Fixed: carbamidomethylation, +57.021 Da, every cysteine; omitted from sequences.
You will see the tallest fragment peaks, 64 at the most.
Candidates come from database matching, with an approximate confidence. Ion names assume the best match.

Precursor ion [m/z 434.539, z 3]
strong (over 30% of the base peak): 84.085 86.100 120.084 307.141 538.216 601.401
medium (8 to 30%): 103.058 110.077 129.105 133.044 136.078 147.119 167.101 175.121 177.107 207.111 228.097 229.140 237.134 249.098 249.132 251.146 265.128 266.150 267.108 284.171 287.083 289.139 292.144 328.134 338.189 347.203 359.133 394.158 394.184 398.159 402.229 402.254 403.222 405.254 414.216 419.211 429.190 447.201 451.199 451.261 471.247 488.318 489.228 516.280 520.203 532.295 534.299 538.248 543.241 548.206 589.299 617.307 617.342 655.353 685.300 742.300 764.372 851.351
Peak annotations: 307.141 = y2+, 451.199 = y4+, 685.300 = y6+, 447.201 = b4+, 617.307 = b6+, 764.372 = b7+, 429.190 = b4-H2O+, 489.228 = b10-H2O++, 120.084 = immonium F, 133.044 = immonium C(cam)
Candidate: KGCTLGFSGSCK
Assignment confidence: 90%
Theoretical neutral mass: 1300.5904 Da
Intensity explained: 24%
Backbone bonds with an ion: 5 of 11
Order not shown by the fragments: K1-T4, L5-G6, G9-S10, C11-K12

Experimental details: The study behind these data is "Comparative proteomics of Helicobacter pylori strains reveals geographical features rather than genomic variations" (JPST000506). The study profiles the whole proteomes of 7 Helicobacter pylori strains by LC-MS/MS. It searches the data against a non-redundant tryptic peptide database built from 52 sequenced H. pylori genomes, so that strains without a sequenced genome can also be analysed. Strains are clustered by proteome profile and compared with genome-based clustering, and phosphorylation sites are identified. Recorded for this sample: organism: Helicobacter pylori. Protein digestion was performed with trypsin.